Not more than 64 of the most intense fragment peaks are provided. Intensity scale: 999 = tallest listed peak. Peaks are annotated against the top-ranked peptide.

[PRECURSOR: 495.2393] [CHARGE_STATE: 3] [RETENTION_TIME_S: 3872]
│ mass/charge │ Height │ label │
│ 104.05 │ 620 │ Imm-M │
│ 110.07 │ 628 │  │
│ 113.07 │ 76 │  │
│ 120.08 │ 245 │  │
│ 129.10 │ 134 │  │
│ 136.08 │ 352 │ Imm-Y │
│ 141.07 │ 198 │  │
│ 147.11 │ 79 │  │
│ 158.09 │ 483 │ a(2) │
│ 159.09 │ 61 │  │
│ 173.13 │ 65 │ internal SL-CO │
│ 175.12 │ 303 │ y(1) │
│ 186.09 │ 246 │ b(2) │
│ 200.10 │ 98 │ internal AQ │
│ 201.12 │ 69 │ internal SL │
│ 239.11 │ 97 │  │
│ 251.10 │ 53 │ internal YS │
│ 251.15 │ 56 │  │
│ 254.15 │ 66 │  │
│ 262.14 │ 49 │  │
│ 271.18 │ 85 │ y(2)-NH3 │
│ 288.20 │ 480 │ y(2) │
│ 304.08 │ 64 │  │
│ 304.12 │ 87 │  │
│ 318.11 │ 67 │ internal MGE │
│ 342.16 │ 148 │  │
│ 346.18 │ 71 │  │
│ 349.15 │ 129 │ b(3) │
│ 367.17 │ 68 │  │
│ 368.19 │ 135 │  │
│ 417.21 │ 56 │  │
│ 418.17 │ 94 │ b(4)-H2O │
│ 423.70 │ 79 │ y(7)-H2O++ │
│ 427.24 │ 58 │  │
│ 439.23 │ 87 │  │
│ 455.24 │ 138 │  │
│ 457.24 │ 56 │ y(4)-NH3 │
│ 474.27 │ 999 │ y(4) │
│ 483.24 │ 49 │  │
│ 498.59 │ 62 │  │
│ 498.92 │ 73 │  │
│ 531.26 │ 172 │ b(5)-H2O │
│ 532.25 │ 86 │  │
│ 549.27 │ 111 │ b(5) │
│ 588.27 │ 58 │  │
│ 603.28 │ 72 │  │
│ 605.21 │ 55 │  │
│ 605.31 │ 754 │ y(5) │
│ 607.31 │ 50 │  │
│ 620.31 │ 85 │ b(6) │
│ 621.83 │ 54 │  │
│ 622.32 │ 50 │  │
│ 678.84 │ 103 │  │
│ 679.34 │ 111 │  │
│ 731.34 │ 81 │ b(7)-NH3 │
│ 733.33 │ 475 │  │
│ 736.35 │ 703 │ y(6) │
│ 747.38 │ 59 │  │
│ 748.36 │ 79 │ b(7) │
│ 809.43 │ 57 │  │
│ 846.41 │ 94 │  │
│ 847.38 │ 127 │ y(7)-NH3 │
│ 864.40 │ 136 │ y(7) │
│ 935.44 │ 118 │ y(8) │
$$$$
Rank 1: NAYSLAQMMGELR (confidence 99%)
Molecular formula: C62H102N18O20S2
Precursor error: +0.1 ppm
Explained intensity: 62%
Cleavages seen: 9 of 12
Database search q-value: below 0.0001

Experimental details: Source species: Maribacter sp. MAR_2009_72. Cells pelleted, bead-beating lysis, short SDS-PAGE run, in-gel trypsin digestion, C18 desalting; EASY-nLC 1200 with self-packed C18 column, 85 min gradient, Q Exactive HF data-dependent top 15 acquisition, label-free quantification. Recorded for this sample: strain: MAR_2009_72 (DSM 29384); material: cells; medium: HaHa_100V with 0.3 g/L casamino acids; treatment: galactose; dose: 2 g/L; time: harvest at OD600 0.25. Cleavage enzyme: trypsin. Spectra were recorded on Q Exactive HF using HCD fragmentation.